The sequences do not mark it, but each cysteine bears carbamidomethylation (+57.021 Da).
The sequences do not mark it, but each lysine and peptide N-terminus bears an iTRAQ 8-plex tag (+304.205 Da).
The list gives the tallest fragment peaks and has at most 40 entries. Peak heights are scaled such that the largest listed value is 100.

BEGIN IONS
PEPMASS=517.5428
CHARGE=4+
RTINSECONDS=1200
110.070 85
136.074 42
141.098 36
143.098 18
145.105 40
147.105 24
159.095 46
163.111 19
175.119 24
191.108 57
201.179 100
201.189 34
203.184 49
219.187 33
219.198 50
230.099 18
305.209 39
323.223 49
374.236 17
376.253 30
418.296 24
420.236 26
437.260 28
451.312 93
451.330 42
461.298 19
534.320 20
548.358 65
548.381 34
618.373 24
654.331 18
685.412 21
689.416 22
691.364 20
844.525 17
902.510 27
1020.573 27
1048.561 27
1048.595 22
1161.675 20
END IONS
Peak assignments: 451.312 = y1 +K; 548.381 = y2 +P; 420.236 = b1 +D; 691.364 = b3 +RD; 1048.561 = b6 +PLF; 1161.675 = b7 +L; 1020.573 = a6; 305.209 = cleaved tag
Best candidate: DRDPLFLPCTPK
Assignment confidence: very high
Mods: only the fixed ones
Calculated mass: 2066.1444 Da
Share of listed intensity explained: 20%
Bonds covered: 6 of 11
Residues whose order the peaks leave open: R2-D3, P4-F6, P8-T10

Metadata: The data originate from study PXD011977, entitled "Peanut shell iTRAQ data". The origin of the sample is Arachis hypogaea. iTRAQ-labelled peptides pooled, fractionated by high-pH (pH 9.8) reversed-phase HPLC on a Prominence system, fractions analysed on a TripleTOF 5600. Recorded for this sample: run type: fraction series; material: shell; extract: high-pH reversed-phase peptide fraction; itraq channels: mixed treatment conditions. Protease used: trypsin. Instrument | TripleTOF 5600.